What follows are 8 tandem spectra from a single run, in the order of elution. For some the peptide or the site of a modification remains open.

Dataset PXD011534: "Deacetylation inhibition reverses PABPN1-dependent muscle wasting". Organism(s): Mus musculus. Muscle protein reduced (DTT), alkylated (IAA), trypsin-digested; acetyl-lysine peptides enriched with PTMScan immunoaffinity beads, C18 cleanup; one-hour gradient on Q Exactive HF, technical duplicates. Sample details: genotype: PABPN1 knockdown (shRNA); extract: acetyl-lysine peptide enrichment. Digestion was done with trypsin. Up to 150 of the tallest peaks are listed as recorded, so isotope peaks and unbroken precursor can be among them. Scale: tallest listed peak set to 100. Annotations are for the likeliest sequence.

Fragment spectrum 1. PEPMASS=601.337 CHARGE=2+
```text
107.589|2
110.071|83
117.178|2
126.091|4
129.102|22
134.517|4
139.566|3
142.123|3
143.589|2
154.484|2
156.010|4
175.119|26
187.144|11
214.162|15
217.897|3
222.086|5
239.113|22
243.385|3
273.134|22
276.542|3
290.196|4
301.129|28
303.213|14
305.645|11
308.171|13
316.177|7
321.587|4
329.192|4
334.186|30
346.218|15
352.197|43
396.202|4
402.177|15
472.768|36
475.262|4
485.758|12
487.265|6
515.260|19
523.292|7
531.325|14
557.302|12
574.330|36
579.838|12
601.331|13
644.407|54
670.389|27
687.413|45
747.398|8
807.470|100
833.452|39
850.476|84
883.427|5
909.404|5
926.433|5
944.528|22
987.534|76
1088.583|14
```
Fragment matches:
110.071 imm H
175.119 y1
187.144 a2
239.113 internal TH
273.134 internal HY-CO
301.129 internal HY
329.192 y2-NH3
334.186 b3-H2O
346.218 y2
352.197 b3
402.177 internal THY
475.262 y3
485.758 y7-NH3(2+)
487.265 a4
515.260 b4
557.302 y4-NH3
574.330 y4
670.389 y5-NH3
687.413 y5
833.452 y6-NH3
850.476 y6
987.534 y7
1088.583 y8
Rank 1: ITHYIVEK[Carbamyl]R
Confidence: 0.90
Mods: carbamylation on K8
Molecular formula: C54H88N16O15
Intensity explained: 62%
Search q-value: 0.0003
Precursor neutral mass: 1200.659 Da

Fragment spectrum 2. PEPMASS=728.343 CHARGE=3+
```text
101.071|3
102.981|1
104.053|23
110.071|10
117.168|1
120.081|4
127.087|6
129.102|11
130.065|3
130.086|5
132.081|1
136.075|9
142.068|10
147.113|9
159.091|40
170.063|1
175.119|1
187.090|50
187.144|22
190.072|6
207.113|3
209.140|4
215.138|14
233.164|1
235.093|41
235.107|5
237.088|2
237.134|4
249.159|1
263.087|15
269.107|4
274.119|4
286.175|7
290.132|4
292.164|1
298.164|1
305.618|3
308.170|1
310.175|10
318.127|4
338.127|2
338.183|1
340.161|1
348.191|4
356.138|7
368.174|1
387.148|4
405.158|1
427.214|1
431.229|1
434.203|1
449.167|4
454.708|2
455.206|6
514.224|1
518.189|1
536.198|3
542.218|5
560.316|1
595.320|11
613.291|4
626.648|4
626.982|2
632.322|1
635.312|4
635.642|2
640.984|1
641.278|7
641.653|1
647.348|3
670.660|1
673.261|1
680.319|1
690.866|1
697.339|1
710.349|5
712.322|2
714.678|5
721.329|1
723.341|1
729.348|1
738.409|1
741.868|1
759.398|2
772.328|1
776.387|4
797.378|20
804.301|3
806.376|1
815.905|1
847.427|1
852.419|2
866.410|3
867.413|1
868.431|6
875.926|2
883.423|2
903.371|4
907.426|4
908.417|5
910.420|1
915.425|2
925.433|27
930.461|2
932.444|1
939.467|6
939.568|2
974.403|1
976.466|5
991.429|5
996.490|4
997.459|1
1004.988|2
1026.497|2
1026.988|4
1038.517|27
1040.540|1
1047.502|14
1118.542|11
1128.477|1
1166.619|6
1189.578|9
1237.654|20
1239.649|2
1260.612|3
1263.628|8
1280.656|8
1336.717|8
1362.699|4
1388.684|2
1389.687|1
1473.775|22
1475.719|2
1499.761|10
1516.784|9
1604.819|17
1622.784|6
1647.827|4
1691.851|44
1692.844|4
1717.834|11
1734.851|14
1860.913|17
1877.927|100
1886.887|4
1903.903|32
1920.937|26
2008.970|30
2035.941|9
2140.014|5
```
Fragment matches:
101.071 imm Q
104.053 imm M
110.071 imm H
129.102 y1-H2O
130.086 y1-NH3
136.075 imm Y
147.113 y1
159.091 imm W
235.093 a2
263.087 b2
292.164 y2-H2O
298.164 y4(2+)
308.170 internal HVA
310.175 y2
338.127 internal SMH-H2O
356.138 internal SMH
368.174 internal MHV
387.148 internal MWS-H2O
405.158 internal MWS
449.167 b3
454.708 y7-NH3(2+)
455.206 internal SMHV
518.189 b4-H2O
536.198 b4
542.218 internal WSMH
595.320 y4
632.322 y10-NH3(2+)
640.984 y15(3+)
710.349 y5
797.378 y6
804.301 b6
815.905 y13-NH3(2+)
903.371 b7
907.426 y7-H2O
908.417 y7-NH3
925.433 y7
974.403 b8
1026.497 y16(2+)
1038.517 y8
1128.477 b9-NH3
1263.628 y10-NH3
1280.656 y10
1362.699 y11-NH3
1499.761 y12-NH3
1516.784 y12
1647.827 y13
1717.834 y14-NH3
1734.851 y14
1903.903 y15-NH3
1920.937 y15
Rank 1: MMWSMHVAK[Carbamyl]IQSDREYK
Confidence: 0.65
Precursor neutral mass: 2182.007 Da

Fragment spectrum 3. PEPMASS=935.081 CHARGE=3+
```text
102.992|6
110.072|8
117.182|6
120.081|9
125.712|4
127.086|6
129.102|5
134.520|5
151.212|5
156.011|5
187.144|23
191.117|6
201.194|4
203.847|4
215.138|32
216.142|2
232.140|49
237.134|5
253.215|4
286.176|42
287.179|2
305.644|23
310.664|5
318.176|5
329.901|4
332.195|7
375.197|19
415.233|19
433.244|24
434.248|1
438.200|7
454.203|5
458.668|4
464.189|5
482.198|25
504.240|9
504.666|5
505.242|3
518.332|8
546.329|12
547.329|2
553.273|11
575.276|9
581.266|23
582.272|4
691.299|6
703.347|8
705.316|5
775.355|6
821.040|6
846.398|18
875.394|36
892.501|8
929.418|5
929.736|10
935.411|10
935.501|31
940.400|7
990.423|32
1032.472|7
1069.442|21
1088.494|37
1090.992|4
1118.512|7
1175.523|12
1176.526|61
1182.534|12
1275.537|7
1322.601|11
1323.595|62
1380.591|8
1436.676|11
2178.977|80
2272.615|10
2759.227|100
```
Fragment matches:
110.072 imm H
232.140 y2
415.233 internal LMK[Acetyl]
438.200 y8(2+)
454.203 a5
464.189 b5-H2O
482.198 b5
553.273 a6
581.266 b6
582.272 b6 isotope
703.347 y6
875.394 y8
940.400 b9
990.423 y9
1069.442 b10
1182.534 b11
1322.601 y23(2+)
1380.591 b13-H2O
Rank 1: ASGEHVTEEEIESLMK[Acetyl]DGDKNNDGR picked at isotope +1
Confidence: 0.90
Mods: acetylation on K16
Molecular formula: C112H180N34O48S
Intensity explained: 26%
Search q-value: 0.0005
Precursor neutral mass: 2802.221 Da (M+1 peak)

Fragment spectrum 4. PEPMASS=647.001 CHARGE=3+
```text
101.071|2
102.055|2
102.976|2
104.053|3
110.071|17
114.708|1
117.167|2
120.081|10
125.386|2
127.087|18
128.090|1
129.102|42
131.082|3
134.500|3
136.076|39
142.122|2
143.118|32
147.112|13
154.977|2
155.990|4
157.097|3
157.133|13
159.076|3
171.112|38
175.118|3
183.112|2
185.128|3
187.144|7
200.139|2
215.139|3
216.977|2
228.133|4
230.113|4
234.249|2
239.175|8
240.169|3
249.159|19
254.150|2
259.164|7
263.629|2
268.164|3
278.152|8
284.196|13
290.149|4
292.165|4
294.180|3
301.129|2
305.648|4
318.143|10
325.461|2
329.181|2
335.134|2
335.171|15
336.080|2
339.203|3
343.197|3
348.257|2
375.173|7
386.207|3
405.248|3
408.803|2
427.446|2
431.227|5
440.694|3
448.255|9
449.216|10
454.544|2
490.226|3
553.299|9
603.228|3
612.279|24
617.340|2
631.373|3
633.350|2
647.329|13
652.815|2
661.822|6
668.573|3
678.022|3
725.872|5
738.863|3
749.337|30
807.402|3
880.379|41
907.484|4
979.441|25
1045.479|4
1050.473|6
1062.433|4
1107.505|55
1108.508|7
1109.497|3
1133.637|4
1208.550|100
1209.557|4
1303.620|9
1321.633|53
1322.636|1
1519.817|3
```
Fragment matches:
104.053 imm M
110.071 imm H
129.102 y1-H2O
131.082 internal TG-CO
136.076 imm Y
143.118 a2
147.112 y1
157.133 internal AI-CO
159.076 internal TG
171.112 b2
185.128 internal AI
187.144 internal LT-CO
215.139 internal LT
228.133 internal GAV
230.113 internal TGA
278.152 y2
284.196 b3
301.129 internal HY
329.181 internal TGAV
335.134 internal YGN
343.197 internal LTGA
375.173 y6(2+)
440.694 y7(2+)
449.216 y4
490.226 y8(2+)
612.279 y5
749.337 y6
880.379 y7
979.441 y8
1050.473 y9
1107.505 y10
1108.508 y10 isotope
1208.550 y11
1209.557 y11 isotope
1303.620 y12-H2O
1321.633 y12
1322.636 y12 isotope
Rank 1: VAIYK[Acetyl]LTGAVMHYGNMK picked at isotope +1
Confidence: 0.99
Mods: acetylation on K5
Molecular formula: C88H140N22O23S2
Intensity explained: 71%
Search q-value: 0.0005
Precursor neutral mass: 1937.981 Da (M+1 peak)

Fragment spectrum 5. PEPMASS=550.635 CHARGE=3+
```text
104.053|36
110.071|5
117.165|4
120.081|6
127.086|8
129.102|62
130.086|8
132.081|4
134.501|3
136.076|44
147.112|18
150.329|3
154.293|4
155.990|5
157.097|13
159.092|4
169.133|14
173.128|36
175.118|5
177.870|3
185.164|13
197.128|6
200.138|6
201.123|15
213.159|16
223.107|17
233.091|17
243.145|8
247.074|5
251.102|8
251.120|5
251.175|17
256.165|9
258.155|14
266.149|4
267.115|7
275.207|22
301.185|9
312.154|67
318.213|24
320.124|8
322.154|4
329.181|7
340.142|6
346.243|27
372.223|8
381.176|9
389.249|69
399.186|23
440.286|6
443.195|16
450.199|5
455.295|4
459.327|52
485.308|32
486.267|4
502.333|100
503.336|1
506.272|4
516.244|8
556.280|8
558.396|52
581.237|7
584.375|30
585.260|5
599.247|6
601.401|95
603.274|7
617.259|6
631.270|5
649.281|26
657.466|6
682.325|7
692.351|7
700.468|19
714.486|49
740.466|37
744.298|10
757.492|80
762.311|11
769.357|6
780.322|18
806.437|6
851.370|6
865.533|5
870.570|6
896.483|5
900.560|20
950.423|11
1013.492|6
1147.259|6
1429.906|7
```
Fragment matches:
104.053 imm M
129.102 y1-H2O
130.086 y1-NH3
136.076 imm Y
147.112 y1
157.097 internal GV
169.133 internal PV-CO
185.164 internal VL-CO
197.128 internal PV
213.159 internal VL
223.107 a2
233.091 b2-H2O
243.145 internal AK[Carbamyl]
247.074 internal DM
251.102 b2
256.165 internal GVV
301.185 y2-NH3
312.154 internal PVD
318.213 y2
320.124 b3-H2O
372.223 y3-NH3
389.249 y3
399.186 internal SPVD
443.195 internal PVDM
455.295 internal VLAK[Carbamyl]
485.308 y4-NH3
502.333 y4
503.336 y4 isotope
516.244 b5-H2O
556.280 internal PVDML
584.375 y5-NH3
601.401 y5
631.270 b6-H2O
649.281 b6
700.468 y6
740.466 y7-NH3
757.492 y7
762.311 b7-H2O
780.322 b7
870.570 y8
950.423 b9
Rank 1: YSSPVDMLGVVLAK[Carbamyl]K
Confidence: 0.90
Mods: carbamylation on K14
Molecular formula: C74H124N18O22S
Intensity explained: 65%
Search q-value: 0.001
Precursor neutral mass: 1648.883 Da

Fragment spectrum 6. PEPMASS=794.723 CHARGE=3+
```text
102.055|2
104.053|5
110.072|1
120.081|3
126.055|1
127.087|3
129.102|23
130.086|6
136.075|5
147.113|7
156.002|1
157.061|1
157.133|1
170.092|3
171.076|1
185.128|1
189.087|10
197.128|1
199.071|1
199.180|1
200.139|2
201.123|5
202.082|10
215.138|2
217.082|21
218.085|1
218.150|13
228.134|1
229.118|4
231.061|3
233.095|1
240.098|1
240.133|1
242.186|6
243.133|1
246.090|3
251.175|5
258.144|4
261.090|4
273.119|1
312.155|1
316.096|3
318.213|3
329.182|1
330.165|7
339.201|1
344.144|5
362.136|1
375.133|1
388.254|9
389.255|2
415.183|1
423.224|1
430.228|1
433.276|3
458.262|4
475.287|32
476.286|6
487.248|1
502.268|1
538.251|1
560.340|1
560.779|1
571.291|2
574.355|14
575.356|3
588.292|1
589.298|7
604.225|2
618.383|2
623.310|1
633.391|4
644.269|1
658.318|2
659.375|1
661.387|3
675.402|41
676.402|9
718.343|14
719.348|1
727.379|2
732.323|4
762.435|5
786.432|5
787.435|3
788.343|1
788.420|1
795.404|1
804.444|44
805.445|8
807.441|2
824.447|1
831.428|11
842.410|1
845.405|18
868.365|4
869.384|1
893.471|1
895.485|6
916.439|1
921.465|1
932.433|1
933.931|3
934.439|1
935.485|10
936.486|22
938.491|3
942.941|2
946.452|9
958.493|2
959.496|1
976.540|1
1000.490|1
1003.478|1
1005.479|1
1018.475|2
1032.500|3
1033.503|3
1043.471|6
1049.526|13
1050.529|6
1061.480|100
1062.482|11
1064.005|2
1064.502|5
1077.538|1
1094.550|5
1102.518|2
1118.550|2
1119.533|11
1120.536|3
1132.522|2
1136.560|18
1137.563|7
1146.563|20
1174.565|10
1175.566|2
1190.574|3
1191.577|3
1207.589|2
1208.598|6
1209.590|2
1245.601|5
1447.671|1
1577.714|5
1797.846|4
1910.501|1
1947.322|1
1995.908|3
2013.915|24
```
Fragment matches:
102.055 imm E
104.053 imm M
129.102 y1-H2O
130.086 y1-NH3
147.113 y1
157.133 internal LA-CO
185.128 internal LA
189.087 a2
199.071 b2-H2O
200.139 y2-H2O
201.123 y2-NH3
202.082 internal SN
215.138 internal EL-CO
217.082 b2
218.085 b2 isotope
218.150 y2
229.118 internal ID
231.061 internal DD
233.095 internal ME-CO
240.133 internal SK[Acetyl]-H2O
242.186 internal LK
243.133 internal EL
246.090 internal NM
258.144 internal SK[Acetyl]
261.090 internal ME
273.119 internal ASN
312.155 b3-H2O
329.182 internal SK[Acetyl]A
330.165 b3
344.144 internal IDD
362.136 internal MET
375.133 internal NME
388.254 y3
389.255 y3 isotope
415.183 internal DDLA
458.262 b4
475.287 y4
476.286 y4 isotope
502.268 internal ELKM
571.291 b5-H2O
574.355 y5
575.356 y5 isotope
589.298 b5
623.310 b11(2+)
675.402 y6
676.402 y6 isotope
718.343 b6
719.348 b6 isotope
786.432 y7-H2O
787.435 y7-H2O isotope
804.444 y7
805.445 y7 isotope
831.428 b7
935.485 y8
936.486 y8 isotope
946.452 b8
1032.500 y9-NH3
1033.503 y9-NH3 isotope
1043.471 b9-H2O
1049.526 y9
1050.529 y9 isotope
1061.480 b9
1062.482 b9 isotope
1118.550 y10-H2O
1119.533 y10-NH3
1120.536 y10-NH3 isotope
1136.560 y10
1137.563 y10 isotope
1146.563 a10
1174.565 b10
1175.566 b10 isotope
1190.574 y11-NH3
1191.577 y11-NH3 isotope
1207.589 y11
1208.598 y11 isotope
1245.601 b11
1577.714 b14
Rank 1: SELKMEIDDLASNMETVSK[Acetyl]AK picked at isotope +1
Confidence: 0.99
Mods: acetylation on K19
Molecular formula: C99H169N25O38S2
Intensity explained: 77%
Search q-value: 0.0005
Precursor neutral mass: 2381.147 Da (M+1 peak)

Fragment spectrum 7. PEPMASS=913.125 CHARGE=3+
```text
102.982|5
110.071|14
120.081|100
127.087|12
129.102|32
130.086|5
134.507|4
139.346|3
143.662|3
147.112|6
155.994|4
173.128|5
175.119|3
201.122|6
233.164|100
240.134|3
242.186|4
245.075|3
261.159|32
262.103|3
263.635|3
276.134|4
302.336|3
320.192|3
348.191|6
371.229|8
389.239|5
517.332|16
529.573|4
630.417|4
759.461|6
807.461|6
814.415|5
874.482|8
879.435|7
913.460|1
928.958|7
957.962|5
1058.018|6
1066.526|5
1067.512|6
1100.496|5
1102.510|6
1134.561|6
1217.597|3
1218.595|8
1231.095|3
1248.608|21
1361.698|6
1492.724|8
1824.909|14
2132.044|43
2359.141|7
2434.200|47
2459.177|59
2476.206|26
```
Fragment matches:
110.071 imm H
120.081 imm F
129.102 y1-H2O
130.086 y1-NH3
147.112 y1
173.128 internal LS-CO
201.122 internal LS
233.164 a2
242.186 y2-H2O
245.075 internal DE
261.159 b2
276.134 internal FQ
320.192 a3
348.191 b3
371.229 y3-H2O
389.239 y3
517.332 y4
630.417 y5
759.461 y6
874.482 y7
879.435 y14(2+)
928.958 y15(2+)
1058.018 y17-NH3(2+)
1066.526 y17(2+)
1134.561 y9
1248.608 y10
1361.698 y11
1492.724 y12
2132.044 y17
2459.177 b20-H2O
2476.206 y20
Rank 1: FLSSK[Acetyl]FQVHQMLNEMDELKELK picked at isotope +1
Confidence: 0.99
Mods: acetylation on K5
Molecular formula: C122H194N30O37S2
Intensity explained: 77%
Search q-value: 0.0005
Precursor neutral mass: 2736.353 Da (M+1 peak)

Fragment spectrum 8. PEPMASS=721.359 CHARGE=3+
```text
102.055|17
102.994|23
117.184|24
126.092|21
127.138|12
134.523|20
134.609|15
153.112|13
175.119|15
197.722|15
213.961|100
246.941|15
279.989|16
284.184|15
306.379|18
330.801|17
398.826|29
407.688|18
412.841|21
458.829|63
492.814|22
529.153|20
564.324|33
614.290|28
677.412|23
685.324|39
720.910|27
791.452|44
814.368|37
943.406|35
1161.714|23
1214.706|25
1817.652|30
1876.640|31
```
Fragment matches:
102.055 imm E
126.092 imm K(ac)-NH3
175.119 y1
407.688 b7(2+)
614.290 b5
685.324 b6
814.368 b7
943.406 b8
Rank 1: RQAEEAEEQSNVNLAK[Acetyl]FR picked at isotope +1
Confidence: 0.70
Close rivals: RQAEEAEEQSNVN[Deamidated]LAK[Acetyl]FR (0.15)
Precursor neutral mass: 2161.055 Da (M+1 peak)